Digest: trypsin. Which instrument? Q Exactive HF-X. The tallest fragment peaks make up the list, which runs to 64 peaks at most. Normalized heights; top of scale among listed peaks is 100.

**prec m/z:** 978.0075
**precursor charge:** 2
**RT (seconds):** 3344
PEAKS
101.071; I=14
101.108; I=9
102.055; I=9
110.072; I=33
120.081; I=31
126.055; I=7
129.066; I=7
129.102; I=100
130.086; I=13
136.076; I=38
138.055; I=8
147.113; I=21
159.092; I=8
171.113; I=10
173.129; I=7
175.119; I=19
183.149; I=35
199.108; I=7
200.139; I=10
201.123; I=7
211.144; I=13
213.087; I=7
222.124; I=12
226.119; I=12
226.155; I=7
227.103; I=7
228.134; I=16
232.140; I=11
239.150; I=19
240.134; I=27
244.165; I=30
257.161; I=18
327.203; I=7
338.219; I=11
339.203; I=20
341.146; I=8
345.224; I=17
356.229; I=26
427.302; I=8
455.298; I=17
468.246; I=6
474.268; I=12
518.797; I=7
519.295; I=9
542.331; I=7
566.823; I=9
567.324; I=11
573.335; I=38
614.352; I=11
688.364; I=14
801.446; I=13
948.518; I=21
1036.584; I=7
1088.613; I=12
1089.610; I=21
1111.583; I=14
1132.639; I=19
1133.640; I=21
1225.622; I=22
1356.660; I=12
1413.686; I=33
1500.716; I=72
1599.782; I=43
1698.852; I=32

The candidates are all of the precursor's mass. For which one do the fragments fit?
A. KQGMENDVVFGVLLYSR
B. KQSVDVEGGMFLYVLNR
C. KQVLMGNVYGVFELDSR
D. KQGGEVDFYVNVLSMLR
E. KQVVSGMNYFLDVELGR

E
The counts of b and y ions that match are 3 for A, 3 for B, 5 for C, 3 for D and 19 for E.

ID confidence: 99%
Peak annotations: 101.071 = imm. Q; 101.108 = a1; 102.055 = imm. E; 120.081 = imm. F; 136.076 = imm. Y; 171.113 = internal-LG; 175.119 = y1; 200.139 = internal-QV-CO; 228.134 = internal-QV; 232.140 = y2; 239.150 = b2-H2O; 240.134 = b2-NH3; 257.161 = b2; 327.203 = internal-QVV; 338.219 = b3-H2O; 339.203 = b3-NH3; 345.224 = y3; 356.229 = b3; 427.302 = a4; 455.298 = b4; 474.268 = y4; 542.331 = b5; 573.335 = y5; 688.364 = y6; 801.446 = y7; 948.518 = y8; 1111.583 = y9; 1225.622 = y10; 1356.660 = y11; 1413.686 = y12; 1500.716 = y13; 1599.782 = y14; 1698.852 = y15